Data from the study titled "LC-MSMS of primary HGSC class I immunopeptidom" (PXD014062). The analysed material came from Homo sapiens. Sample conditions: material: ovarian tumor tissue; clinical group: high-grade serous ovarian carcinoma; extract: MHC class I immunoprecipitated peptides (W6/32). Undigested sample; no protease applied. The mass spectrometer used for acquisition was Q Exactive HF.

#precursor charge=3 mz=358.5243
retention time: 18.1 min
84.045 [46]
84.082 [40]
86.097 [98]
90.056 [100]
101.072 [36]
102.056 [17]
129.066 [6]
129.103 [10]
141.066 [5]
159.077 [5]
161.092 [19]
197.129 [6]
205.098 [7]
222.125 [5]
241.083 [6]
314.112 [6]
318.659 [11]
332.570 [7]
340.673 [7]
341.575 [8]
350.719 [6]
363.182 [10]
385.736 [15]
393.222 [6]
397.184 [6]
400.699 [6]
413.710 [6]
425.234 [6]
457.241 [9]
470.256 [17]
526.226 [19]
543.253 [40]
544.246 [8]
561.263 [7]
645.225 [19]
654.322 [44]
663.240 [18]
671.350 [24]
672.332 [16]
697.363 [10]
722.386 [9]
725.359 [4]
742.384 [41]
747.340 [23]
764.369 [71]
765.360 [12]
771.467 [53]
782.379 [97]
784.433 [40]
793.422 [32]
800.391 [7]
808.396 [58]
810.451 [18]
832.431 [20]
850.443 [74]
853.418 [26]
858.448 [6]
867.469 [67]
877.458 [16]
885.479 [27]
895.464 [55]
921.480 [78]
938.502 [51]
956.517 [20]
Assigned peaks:
mz,ion
90.056,y1 +A
161.092,y2 +A
672.332,b5
800.391,b6 +Q
400.699,b6++
457.241,b7++ +L
241.083,b2-H2O
397.184,b3-H2O
526.226,b4-H2O
654.322,b5-H2O
782.379,b6-H2O
895.464,b7-H2O
102.056,a1
84.045,E-H2O immonium
84.082,K-NH3 immonium
86.097,L/I immonium
101.072,Q immonium
Best candidate: EEREKQLAA [almost certain]
Mods: none; Chemical formula: C44H76N14O17; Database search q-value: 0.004; Protein match: Ensconsin (MAP7, Q14244); Residues: 75-83; Taxon: Homo sapiens